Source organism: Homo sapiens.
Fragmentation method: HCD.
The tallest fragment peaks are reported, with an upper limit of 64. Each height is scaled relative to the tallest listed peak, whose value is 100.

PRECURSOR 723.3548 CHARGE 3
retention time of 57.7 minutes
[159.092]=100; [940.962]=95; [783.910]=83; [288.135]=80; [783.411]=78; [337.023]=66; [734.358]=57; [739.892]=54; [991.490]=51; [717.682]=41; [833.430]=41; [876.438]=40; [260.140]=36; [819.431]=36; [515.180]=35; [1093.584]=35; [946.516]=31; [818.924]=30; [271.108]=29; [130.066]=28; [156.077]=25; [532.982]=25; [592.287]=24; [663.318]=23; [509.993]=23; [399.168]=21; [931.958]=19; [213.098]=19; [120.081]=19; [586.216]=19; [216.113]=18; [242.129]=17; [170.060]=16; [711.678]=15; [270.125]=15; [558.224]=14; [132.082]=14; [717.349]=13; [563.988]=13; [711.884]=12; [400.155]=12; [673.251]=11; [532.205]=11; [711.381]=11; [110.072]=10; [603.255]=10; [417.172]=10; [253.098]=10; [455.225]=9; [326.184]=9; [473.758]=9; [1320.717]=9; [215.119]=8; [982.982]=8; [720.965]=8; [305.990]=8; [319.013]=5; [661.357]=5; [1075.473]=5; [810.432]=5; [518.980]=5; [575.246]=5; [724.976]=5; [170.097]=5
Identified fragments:
mz,ion
110.072,imm. H
120.081,imm. F
156.077,y1+
159.092,imm. W
213.098,y2+
260.140,a2+
270.125,b2-H2O+
288.135,b2+
326.184,y3+
399.168,b3-H2O+
417.172,b3+
455.225,y4+
473.758,y9++
532.205,b4+
592.287,y5+
663.318,y6+
711.381,y13++
711.884,y13++ isotope
717.349,prec-H2O+++
717.682,prec-NH3+++
734.358,y7+
739.892,y14++
783.411,y15++
783.910,y15++ isotope
818.924,y16++
819.431,y16++ isotope
833.430,y8+
876.438,y17++
931.958,y18-H2O++
940.962,y18++
946.516,y9+
982.982,y19-NH3++
991.490,y19++
1075.473,b10+
1093.584,y10+
1320.717,y12+
Match: WTEDASGTNLFLVAAHELGH [0.99]
Modified residues: none
Cleavages seen: 18 of 19
Species: Homo sapiens
Order taken from the database: N9-L10